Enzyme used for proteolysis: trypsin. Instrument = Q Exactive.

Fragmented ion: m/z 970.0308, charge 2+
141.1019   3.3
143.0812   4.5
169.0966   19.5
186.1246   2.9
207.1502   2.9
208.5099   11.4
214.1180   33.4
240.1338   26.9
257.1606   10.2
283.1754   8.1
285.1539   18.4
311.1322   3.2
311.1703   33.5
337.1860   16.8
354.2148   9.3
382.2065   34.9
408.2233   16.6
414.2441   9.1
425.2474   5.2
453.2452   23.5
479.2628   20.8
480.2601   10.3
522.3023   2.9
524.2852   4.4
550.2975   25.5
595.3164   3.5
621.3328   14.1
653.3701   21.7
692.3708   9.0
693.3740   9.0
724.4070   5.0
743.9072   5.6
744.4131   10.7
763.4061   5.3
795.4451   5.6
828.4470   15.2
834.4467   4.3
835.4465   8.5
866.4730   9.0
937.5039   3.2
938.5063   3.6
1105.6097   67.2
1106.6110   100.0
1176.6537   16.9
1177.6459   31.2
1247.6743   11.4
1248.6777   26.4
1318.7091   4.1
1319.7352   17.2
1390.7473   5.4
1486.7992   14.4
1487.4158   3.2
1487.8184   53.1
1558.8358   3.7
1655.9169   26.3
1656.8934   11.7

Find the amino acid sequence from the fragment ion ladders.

The precursor is at m/z 970.0308, its charge is 2+, and its neutral mass is 1938.047 Da.

y series, C-terminal end first, starting from the mass of water plus a proton (19.018):
y 414.2441: +395.2263 = a gap, left open
y 653.3701: +239.1260 = a gap, left open
y 724.4070: +71.0369 = A
y 795.4451: +71.0381 = A
y 866.4730: +71.0279 = A
y 937.5039: +71.0309 = A
y 1105.6097: +168.1058 = a gap consistent with A + P
y 1176.6537: +71.0440 = A
y 1247.6743: +71.0206 = A
y 1318.7091: +71.0348 = A
y 1486.7992: +168.0901 = a gap consistent with A + P
Mass difference, last y ion to MH+: 452.26 = a gap, left open

The b series is read from the N-terminus and starts from a proton (1.007):
b2 143.0812: +142.0739 = perhaps A + A
b3 214.1180: +71.0368 = A
b4 285.1539: +71.0359 = A
b5 382.2065: +97.0526 = P
b6 453.2452: +71.0387 = A
b7 550.2975: +97.0523 = P
b8 621.3328: +71.0353 = A
b9 692.3708: +71.0380 = A
b10 763.4061: +71.0353 = A
b11 834.4467: +71.0406 = A

Putting the steps together: [142.0739]AAPAPAAAA[168.1058]AAAA[239.1260][395.2263]. This is not a full sequence.

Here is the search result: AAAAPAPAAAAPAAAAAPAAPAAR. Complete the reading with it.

AA accounts for the 142.0739 gap (calc. 142.074).
PA accounts for the 168.1058 gap (calc. 168.090).
PAA accounts for the 239.1260 gap (calc. 239.127).
PAAR accounts for the 395.2263 gap (calc. 395.228).
The peptide's calculated mass is 1938.044 Da.

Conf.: 99%
Marked peaks:
143.0812  b2
186.1246  a3
214.1180  b3
240.1338  int AAP
257.1606  a4
285.1539  b4
311.1703  int AAAP
337.1860  int APAP
354.2148  a5
382.2065  b5
408.2233  int PAPAA
414.2441  y4
425.2474  a6
453.2452  b6
479.2628  int PAPAAA
522.3023  a7
550.2975  b7
621.3328  b8
653.3701  y7
692.3708  b9
724.4070  y8
743.9072  y18^2
763.4061  b10
795.4451  y9
834.4467  b11
866.4730  y10
937.5039  y11
938.5063  y11 13C
1105.6097  y13
1176.6537  y14
1247.6743  y15
1318.7091  y16
1486.7992  y18